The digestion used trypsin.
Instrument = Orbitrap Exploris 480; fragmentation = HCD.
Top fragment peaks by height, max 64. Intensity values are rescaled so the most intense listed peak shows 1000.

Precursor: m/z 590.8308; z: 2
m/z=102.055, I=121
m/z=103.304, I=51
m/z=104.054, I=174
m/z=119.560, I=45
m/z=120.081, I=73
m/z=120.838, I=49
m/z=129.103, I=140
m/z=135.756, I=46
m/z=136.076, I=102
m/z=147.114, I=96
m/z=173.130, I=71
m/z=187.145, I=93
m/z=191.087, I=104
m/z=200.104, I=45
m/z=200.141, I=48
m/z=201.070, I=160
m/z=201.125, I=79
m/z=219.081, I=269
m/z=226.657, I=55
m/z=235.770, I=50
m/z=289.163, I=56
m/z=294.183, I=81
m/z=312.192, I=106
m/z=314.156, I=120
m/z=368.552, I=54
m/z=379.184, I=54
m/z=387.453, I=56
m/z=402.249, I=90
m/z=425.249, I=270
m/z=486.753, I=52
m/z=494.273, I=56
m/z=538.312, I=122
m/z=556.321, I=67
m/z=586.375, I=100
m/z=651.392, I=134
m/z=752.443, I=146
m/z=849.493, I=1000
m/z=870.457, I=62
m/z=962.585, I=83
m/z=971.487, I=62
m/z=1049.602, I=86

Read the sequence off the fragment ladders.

In neutral form, the 2+ precursor at m/z 590.8308 has a mass of 1179.647 Da.

The y series goes from the C-terminus, and its starting value is water plus a proton (19.018):
y1 147.114: +128.096 = K
y2 294.183: +147.069 = F
y4 538.312: +244.129 = a gap, perhaps F + P, or L/I + M
y5 651.392: +113.080 = L/I
y6 752.443: +101.051 = T
y7 849.493: +97.050 = P
y8 962.585: +113.092 = L/I
y9 1049.602: +87.017 = S
Whole peptide (MH+) minus the last y ion: 131.05 = M

That gives MSLPTL[244.129 Da]FK; these steps do not settle the rest. Each L may be isoleucine.

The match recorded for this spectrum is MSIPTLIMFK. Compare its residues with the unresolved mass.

Gap 244.129 -> IM (244.125)
Total: 1179.640 Da calculated, 1179.647 Da from the precursor.

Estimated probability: 99%
Ions assigned: {"imm(M)": 104.05, "imm(F)": 120.08, "y1-H2O": 129.10, "y1": 147.11, "int SI-CO": 173.13, "a2": 191.09, "b2-H2O": 201.07, "int SI": 201.13, "b2": 219.08, "y2": 294.18, "int IPT": 312.19, "b3-H2O": 314.16, "y7 2+": 425.25, "y4": 538.31, "int PTLIM": 556.32, "y5": 651.39, "y6": 752.44, "y7": 849.49, "y8": 962.59, "y9": 1049.60}